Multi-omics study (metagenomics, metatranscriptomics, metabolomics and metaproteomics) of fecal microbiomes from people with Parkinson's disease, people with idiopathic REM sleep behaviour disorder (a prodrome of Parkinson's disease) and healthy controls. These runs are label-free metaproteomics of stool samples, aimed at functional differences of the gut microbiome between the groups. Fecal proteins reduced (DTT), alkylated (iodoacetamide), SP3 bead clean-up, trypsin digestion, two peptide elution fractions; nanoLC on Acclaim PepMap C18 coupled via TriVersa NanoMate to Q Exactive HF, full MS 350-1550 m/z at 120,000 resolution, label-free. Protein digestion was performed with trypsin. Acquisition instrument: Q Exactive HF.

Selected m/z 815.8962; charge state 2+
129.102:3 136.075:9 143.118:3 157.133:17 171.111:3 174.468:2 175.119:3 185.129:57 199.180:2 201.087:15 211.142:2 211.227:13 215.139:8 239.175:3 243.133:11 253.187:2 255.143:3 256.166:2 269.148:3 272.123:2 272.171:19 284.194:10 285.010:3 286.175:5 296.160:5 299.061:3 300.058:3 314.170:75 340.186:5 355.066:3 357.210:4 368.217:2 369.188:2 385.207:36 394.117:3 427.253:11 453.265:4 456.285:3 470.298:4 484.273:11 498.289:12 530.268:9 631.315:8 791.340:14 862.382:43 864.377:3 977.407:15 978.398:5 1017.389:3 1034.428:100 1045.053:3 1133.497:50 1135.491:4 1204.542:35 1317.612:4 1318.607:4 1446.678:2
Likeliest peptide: IAELAVGDAC(+57.02)TGSNPR
Confidence: near certain
Could also be: none
Elemental formula: C66H111N21O25S | Monoisotopic mass: 1629.7781 Da | Precursor mass error: -0.1 ppm | Cleavages seen: 12 of 15 | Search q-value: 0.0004 | Observed mass: 1629.778 Da
Fragment ions:
175.12  y1
272.17  y2
530.27  y5
631.32  y6
791.34  y7
862.38  y8
977.41  y9
1034.43  y10
1133.50  y11
1204.54  y12
1317.61  y13
1446.68  y14
185.13  b2
314.17  b3
427.25  b4
498.29  b5
255.14  y2-NH3
369.19  y3-NH3
296.16  b3-H2O
157.13  a2
286.18  a3
470.30  a5
143.12  internal AV-CO
171.11  internal AV
201.09  internal AE
215.14  internal EL-CO
243.13  internal EL
272.12  internal VGD
284.19  internal LAV
385.21  internal AELA
1318.61  y13 isotope